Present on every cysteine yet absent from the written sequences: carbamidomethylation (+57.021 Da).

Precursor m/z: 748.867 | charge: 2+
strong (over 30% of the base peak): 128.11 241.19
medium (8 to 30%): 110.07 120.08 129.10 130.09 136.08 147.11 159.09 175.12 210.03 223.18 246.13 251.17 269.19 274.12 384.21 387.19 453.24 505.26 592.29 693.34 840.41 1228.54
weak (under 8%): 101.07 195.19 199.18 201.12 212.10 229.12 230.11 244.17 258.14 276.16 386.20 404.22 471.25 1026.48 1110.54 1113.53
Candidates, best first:
1. [+42.0106]-LLDSWFTSTQEK (near certain)
Mods: acetylation on the N-terminus
Molecular formula: C68H101N15O23
Monoisotopic mass: 1495.7195 Da
Explained intensity: 81%
Cleavages seen: 10 of 11
Source protein: Protein jagunal homolog 1 (JAGN1, Q8N5M9)
Organism: Homo sapiens
Precursor neutral mass: 1495.719 Da
Annotation: Q immonium at 101.07; F immonium at 120.08; a1 at 128.11; y1-H2O at 129.10; y1-NH3 at 130.09; y1 at 147.11; W immonium at 159.09; internal LD-CO at 201.12; internal TQ-H2O at 212.10; internal LD at 229.12; internal TQ at 230.11; a2 at 241.19; b2-H2O at 251.17; y2-H2O at 258.14; b2 at 269.19; internal SW at 274.12; y2 at 276.16; b3 at 384.21; y3-H2O at 386.20; y3-NH3 at 387.19; y3 at 404.22; b4-H2O at 453.24; b4 at 471.25; y4 at 505.26; y5 at 592.29; y6 at 693.34; y7 at 840.41; y8 at 1026.48; y9 at 1113.53; y10 at 1228.54

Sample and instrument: The sample was sourced from Homo sapiens. Experimental condition: material: ejaculated spermatozoa. Proteolysis: trypsin. MS/MS fragmentation: HCD.